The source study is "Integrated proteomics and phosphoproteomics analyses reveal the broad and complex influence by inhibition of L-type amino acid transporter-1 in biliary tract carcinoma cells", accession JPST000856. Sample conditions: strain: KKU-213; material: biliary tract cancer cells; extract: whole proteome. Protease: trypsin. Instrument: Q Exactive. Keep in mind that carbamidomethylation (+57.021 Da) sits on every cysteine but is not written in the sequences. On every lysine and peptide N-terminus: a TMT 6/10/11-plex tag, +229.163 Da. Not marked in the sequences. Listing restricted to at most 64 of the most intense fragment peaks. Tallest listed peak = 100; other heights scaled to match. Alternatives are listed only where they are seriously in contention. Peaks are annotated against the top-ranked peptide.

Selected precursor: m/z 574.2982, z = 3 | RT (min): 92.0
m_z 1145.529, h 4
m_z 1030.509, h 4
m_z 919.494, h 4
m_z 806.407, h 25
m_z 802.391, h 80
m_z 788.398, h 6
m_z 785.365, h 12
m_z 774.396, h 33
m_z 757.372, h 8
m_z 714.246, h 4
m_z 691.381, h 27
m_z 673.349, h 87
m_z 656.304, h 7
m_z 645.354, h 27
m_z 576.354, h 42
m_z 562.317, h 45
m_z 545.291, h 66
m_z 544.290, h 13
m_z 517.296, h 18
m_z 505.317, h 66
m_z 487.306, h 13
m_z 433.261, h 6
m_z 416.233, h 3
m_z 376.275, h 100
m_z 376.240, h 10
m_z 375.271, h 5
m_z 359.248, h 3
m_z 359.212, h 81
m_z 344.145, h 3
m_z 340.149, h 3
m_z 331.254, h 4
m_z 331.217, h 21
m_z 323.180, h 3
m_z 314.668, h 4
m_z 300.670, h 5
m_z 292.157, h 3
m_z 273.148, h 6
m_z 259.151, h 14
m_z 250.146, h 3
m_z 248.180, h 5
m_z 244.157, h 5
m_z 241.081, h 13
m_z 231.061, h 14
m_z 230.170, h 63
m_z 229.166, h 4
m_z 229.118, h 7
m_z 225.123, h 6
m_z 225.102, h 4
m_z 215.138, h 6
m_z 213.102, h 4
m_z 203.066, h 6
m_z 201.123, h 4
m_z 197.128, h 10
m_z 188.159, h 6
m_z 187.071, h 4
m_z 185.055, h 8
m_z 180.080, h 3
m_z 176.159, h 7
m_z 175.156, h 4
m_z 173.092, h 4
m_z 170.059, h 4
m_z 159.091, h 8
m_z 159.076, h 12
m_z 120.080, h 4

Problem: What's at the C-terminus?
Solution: Lysine, written K.

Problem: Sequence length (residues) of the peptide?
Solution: 10 residues long.

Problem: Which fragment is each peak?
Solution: {"376.28": "y1 +K", "505.32": "y2 +E", "576.35": "y3 +A", "691.38": "y4 +D", "806.41": "y5 +D", "919.49": "y6 +L", "359.21": "b1 +E", "545.29": "b2 +W", "673.35": "b3 +Q", "802.39": "b4 +E", "1030.51": "b6 +LD", "1145.53": "b7 +D", "359.25": "y1-NH3", "487.31": "y2-H2O", "244.16": "y2-H2O++", "788.40": "y5-H2O", "785.37": "b4-NH3", "331.22": "a1", "517.30": "a2", "645.35": "a3", "774.40": "a4", "159.08": "int. DA-CO", "187.07": "int. DA", "201.12": "int. LD-CO", "203.07": "int. DD-CO", "229.12": "int. LD", "231.06": "int. DD", "344.15": "int. LDD", "159.09": "Imm-W", "230.17": "tag ion"}

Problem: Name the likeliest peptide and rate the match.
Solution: EWQELDDAEK
Reliability: confident, 99%
Alternative assignments: none